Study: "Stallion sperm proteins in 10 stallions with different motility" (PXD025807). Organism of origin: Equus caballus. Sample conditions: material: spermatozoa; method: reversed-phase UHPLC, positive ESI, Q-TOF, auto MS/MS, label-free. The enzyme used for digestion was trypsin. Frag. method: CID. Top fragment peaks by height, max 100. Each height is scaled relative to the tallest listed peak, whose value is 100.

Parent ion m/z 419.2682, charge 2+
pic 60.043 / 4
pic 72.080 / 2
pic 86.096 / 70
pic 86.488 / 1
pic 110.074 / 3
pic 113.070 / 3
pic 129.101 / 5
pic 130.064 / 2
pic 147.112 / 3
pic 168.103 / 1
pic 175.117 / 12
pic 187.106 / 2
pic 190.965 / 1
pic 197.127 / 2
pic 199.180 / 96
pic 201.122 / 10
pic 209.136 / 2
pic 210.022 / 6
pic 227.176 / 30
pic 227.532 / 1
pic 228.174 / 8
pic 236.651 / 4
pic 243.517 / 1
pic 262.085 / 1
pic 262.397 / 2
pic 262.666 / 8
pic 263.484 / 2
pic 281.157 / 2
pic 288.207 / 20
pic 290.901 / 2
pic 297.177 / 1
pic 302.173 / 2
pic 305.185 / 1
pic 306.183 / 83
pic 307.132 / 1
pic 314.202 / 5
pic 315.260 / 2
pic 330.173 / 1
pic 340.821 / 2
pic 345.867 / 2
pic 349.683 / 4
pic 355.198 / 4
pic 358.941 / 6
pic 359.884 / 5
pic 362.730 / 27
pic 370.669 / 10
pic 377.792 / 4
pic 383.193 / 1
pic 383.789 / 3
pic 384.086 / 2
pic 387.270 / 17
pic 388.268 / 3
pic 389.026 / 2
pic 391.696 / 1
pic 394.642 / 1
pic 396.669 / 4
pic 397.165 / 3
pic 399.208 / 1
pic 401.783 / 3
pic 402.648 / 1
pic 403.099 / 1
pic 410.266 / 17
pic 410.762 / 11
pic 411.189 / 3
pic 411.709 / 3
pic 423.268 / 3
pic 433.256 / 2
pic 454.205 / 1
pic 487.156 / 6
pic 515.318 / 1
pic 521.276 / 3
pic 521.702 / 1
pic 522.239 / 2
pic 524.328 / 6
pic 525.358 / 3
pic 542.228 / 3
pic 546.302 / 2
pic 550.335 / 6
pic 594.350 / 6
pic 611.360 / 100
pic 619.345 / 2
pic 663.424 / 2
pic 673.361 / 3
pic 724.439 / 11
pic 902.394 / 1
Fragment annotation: 175.117 is y1+ +R | 288.207 is y2+ +I | 387.270 is y3+ +V | 524.328 is y4+ +H | 262.666 is y4++ | 611.360 is y5+ +S | 306.183 is y5++ | 724.439 is y6+ +I | 362.730 is y6++ | 227.176 is b2+ +LI | 314.202 is b3+ +S | 550.335 is b5+ +HV | 663.424 is b6+ +I | 297.177 is y5-H2O++ | 433.256 is b4-H2O+ | 199.180 is a2+ | 410.266 is prec-H2O++ | 410.762 is prec-NH3++ | 201.122 is int. IS | 72.080 is V immonium | 86.096 is L/I immonium | 110.074 is H immonium
Rank 1: LISHVIR (prob. 0.99)
Modifications: none
Elemental formula: C38H68N12O9
Calculated monoisotopic mass: 836.5232 Da
Precursor mass error: -1.6 ppm
Matched intensity: 76%
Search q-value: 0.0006
Protein match: LRRC37A/B like protein 1 C-terminal domain-containing protein (LOC100063851, A0A9L0T5T2)
Taxon: Equus caballus
Measured neutral mass: 836.522 Da
Residues the ladder does not order: none